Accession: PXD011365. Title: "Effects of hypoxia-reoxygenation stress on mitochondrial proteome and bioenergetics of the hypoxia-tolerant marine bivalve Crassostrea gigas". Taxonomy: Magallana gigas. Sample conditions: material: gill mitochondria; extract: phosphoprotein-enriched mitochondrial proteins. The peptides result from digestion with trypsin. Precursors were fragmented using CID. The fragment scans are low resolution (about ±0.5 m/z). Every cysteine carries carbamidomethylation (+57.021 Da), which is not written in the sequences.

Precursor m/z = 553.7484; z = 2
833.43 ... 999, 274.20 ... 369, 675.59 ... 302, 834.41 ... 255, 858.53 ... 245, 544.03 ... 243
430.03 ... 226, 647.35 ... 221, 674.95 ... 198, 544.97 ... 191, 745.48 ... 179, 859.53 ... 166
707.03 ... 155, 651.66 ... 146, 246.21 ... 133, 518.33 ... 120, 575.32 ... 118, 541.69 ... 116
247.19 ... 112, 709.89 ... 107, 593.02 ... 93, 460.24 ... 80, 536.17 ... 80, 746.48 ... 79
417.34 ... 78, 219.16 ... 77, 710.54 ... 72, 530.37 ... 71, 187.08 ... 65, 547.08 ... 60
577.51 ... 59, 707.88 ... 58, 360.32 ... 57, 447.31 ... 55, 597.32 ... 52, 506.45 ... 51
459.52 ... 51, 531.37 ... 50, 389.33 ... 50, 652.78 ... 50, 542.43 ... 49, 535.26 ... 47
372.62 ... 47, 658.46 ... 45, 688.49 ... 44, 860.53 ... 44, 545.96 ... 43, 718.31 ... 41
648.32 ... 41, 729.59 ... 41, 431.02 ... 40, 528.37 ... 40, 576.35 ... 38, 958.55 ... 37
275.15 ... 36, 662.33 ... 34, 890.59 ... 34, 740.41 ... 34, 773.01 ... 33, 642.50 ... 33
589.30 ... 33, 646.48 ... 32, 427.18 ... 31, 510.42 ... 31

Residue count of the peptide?
Number of residues: 9.

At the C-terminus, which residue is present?
K, lysine.

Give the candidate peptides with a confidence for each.
SWWEENAGK
Posterior probability: 99%
Alternatives: nothing close

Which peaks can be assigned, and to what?
389.33 [y4] | 518.33 [y5 +E] | 647.35 [y6 +E] | 833.43 [y7 +W] | 274.20 [b2 +SW] | 460.24 [b3 +W] | 589.30 [b4 +E] | 718.31 [b5 +E] | 246.21 [a2] | 648.32 [y6 isotope] | 834.41 [y7 isotope]

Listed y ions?
y4, y5, y6 and y7.

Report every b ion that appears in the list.
b2, b3, b4 and b5.

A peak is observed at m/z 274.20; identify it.
m/z 274.20 is identified as b2, representing the first 2 residues (SW), charge 1+.

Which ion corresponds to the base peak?
The signal at m/z 833.43 corresponds to y7, namely the last 7 residues (WEENAGK), charge 1+.